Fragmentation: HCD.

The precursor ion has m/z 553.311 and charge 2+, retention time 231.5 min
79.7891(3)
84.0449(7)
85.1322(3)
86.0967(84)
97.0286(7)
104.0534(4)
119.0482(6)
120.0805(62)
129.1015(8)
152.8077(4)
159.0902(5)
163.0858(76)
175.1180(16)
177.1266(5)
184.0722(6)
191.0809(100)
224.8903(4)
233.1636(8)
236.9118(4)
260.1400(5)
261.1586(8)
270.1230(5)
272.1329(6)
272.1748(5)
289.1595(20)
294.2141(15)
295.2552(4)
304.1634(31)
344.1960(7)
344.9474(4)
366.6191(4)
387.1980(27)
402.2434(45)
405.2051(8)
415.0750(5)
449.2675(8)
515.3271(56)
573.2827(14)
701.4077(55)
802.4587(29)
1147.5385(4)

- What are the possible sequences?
  [Carbamyl]-FLTWILNR 0.99

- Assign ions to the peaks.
  y1 +R	175.12
y2 +N	289.16
y3 +L	402.24
y4 +I	515.33
y5 +W	701.41
y6 +T	802.46
b1 +[Carbamyl]-F	191.08
b2 +L	304.16
b3 +T	405.21
y2-NH3	272.13
y7-H2O++	449.27
b3-H2O	387.20
b4-H2O	573.28
a1	163.09
Imm-L/I	86.10
Imm-F	120.08
Imm-W	159.09

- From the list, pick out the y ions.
  y1, y2, y3, y4, y5 and y6.

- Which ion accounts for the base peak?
  m/z 191.0809 represents b1, namely the first residue (F), charge 1+.

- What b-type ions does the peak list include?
  b1, b2 and b3.